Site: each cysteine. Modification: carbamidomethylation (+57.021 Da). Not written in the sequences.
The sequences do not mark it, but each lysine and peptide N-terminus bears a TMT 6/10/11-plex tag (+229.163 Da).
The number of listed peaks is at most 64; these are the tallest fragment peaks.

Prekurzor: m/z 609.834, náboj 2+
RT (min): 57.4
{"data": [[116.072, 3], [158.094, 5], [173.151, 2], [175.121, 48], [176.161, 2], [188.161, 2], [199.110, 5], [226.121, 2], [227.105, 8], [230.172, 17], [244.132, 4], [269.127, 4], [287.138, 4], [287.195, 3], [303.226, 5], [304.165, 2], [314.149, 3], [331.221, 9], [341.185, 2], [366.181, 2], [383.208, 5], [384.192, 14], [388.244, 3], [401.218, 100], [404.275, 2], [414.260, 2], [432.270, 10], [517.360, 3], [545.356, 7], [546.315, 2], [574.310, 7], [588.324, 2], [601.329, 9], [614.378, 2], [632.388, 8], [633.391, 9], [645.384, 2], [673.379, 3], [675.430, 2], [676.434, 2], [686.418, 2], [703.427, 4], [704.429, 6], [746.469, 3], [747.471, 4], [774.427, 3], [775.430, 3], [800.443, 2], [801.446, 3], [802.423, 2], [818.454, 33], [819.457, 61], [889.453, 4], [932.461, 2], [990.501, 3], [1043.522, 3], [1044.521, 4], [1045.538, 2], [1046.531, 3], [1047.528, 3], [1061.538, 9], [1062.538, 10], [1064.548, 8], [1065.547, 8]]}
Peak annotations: 175.121 -> y(1), 304.165 -> y(2), 401.218 -> y(3), 331.221 -> b(1), 432.270 -> b(2), 545.356 -> b(3), 632.388 -> b(4), 703.427 -> b(5), 818.454 -> b(6), 158.094 -> y(1)-NH3, 287.138 -> y(2)-NH3, 383.208 -> y(3)-H2O, 384.192 -> y(3)-NH3, 414.260 -> b(2)-H2O, 614.378 -> b(4)-H2O, 800.443 -> b(6)-H2O, 303.226 -> a(1), 404.275 -> a(2), 517.360 -> a(3), 675.430 -> a(5), 601.329 -> parent-NH3++, 199.110 -> int. PE-CO, 227.105 -> int. PE, 230.172 -> tag ion
ID: TTLSADPER
Est. probability: 99%
Other possibilities: none found
Mods: only the fixed ones
Molecular formula: C48[13C]4H88N13[15N]O19
Theoretical neutral mass: 1217.6455 Da
Bond coverage: 8 of 8
Source protein: Phosphoenolpyruvate carboxykinase (ATP) (pckA, B8FZX0)
Position in protein: 226-234
Species: Desulfitobacterium hafniense
Precursor neutral mass: 1217.653 Da
Residues whose order the peaks leave open: none

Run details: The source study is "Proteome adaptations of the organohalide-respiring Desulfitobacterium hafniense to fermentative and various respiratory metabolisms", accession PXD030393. The sample derives from Desulfitobacterium hafniense DCB-2. Experimental condition: strain: DCB-2; material: cells; extract: OFF-Gel peptide fraction; fraction: 02. The sample was digested using trypsin. Fragmentation: HCD; instrument: Orbitrap Fusion Lumos.